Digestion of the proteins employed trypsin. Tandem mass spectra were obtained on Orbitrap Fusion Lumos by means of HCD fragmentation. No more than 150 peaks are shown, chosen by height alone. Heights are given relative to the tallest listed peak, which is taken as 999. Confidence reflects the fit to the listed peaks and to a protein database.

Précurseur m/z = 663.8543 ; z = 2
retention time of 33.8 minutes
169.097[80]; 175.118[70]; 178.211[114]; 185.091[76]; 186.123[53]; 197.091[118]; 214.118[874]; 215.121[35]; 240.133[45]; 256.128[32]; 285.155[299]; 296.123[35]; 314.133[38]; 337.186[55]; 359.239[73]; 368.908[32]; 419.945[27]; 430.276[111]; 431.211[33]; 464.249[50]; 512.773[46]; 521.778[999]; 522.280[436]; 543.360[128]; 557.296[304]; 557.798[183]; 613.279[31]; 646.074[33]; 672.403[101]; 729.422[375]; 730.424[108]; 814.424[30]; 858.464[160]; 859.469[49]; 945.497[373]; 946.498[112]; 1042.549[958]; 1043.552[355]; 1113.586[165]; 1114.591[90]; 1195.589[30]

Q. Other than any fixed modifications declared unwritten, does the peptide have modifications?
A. No, there is none to report.

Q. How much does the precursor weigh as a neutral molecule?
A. 1325.694 Da = 2 × (m/z − 1.00728).

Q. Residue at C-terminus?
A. R, arginine.

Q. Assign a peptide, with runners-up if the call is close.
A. VNAPSEGEIAALR, probability 0.99

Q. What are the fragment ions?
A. 175.118 = y1; 359.239 = y3; 430.276 = y4; 543.360 = y5; 672.403 = y6; 729.422 = y7; 858.464 = y8; 945.497 = y9; 1042.549 = y10; 521.778 = y10++; 1113.586 = y11; 557.296 = y11++; 214.118 = b2; 285.155 = b3; 464.249 = y9-H2O++; 512.773 = y10-H2O++; 197.091 = b2-NH3; 186.123 = a2; 169.097 = int AP; 185.091 = int PS; 256.128 = int APS; 296.123 = int PSE-H2O; 314.133 = int PSE; 613.279 = int PSEGEI; 215.121 = b2 iso1; 522.280 = y10++ iso1; 557.798 = y11++ iso1; 730.424 = y7 iso1; 859.469 = y8 iso1; 946.498 = y9 iso1; 1043.552 = y10 iso1; 1114.591 = y11 iso1